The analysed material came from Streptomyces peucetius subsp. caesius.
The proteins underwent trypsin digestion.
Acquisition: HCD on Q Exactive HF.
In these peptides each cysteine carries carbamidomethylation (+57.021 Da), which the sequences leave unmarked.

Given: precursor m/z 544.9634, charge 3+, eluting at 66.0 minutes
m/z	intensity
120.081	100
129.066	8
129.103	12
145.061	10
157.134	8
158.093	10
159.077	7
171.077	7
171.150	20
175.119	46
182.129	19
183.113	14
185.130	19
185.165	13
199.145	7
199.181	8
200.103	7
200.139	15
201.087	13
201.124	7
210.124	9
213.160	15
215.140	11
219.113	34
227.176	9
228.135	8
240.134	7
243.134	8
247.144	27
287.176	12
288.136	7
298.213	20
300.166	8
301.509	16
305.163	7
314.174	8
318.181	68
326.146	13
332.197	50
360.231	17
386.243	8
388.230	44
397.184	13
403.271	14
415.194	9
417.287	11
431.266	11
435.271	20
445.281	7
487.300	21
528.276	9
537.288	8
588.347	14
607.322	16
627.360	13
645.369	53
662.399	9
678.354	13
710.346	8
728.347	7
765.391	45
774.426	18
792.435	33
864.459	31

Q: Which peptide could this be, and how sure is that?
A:
- SGAGAAIAELFGTVAAAR (99%)

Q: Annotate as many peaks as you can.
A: [(175.119, "y1"), (388.230, "y4"), (487.300, "y5"), (588.347, "y6"), (645.369, "y7"), (792.435, "y8"), (145.061, "b2"), (415.194, "b6"), (528.276, "b7"), (158.093, "y1-NH3"), (300.166, "y3-NH3"), (627.360, "y7-H2O"), (774.426, "y8-H2O"), (326.146, "b5-H2O"), (397.184, "b6-H2O"), (710.346, "b9-H2O"), (200.103, "internal-AGA"), (314.174, "internal-IAE"), (318.181, "internal-LFG"), (120.081, "immonium F")]

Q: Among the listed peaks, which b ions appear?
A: b2, b6 and b7.

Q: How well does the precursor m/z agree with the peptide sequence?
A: By calculation the m/z is 544.9616, which means an error of +3.2 ppm.

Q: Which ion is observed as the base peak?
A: The signal at m/z 120.081 is annotated immonium F: the immonium ion of phenylalanine.